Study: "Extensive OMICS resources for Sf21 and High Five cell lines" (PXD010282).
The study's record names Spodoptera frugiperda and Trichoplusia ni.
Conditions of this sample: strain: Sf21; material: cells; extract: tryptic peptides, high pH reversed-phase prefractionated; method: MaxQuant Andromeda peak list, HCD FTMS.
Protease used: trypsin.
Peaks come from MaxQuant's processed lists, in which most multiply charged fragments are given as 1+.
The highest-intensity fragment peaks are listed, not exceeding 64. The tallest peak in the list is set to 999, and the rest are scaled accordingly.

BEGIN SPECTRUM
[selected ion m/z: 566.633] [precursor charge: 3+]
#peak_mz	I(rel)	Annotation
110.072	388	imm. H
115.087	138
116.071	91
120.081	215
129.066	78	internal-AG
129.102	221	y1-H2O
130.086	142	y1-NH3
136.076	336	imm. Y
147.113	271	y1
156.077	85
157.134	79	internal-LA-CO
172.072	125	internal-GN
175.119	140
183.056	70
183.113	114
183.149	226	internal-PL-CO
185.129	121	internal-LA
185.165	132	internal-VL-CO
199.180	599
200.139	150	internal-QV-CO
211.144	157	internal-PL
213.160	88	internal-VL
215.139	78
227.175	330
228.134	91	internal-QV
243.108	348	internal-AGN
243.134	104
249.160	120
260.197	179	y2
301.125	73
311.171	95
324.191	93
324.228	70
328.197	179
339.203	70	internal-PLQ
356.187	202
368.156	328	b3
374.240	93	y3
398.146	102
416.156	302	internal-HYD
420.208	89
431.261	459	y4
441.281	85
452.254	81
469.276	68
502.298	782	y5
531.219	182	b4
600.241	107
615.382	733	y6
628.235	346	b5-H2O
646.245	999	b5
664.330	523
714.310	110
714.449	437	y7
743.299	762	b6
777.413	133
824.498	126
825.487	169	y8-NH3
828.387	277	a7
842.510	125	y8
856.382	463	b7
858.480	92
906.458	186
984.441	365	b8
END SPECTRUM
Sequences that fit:
- TEHYDPLQVLAGNIK | confident
Modifications: none | Monoisotopic mass: 1696.8784 Da | Share of listed intensity explained: 69% | Bonds covered: 12 of 14 | Observed mass: 1696.877 Da | Order not shown by the fragments: T1-H3